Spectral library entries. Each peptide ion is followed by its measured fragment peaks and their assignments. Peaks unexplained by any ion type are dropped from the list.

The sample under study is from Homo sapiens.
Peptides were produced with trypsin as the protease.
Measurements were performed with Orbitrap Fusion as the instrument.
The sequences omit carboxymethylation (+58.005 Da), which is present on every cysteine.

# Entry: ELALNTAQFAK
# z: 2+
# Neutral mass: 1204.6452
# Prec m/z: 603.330
peak_mz | abundance (%) | label
----- | ----- | -----
120.081 | 12 | imm(F)
129.102 | 35 | y1-H2O
130.086 | 14 | y1-NH3
147.113 | 26 | y1
157.134 | 18 | internal-LA-CO
185.129 | 11 | internal-LA
201.124 | 10 | y2-NH3
215.139 | 96 | a2
218.151 | 13 | y2
225.123 | 14 | b2-H2O
243.135 | 40 | b2
296.162 | 17 | b3-H2O
314.172 | 29 | b3
347.174 | 11 | internal-AQF
365.220 | 19 | y3
476.259 | 8 | y4-NH3
493.282 | 9 | y4
564.318 | 32 | y5
665.365 | 42 | y6
761.398 | 16 | y7-H2O
762.384 | 30 | y7-NH3
779.411 | 100 | y7
875.465 | 10 | y8-NH3
892.498 | 32 | y8
963.535 | 59 | y9
Certainty: 99%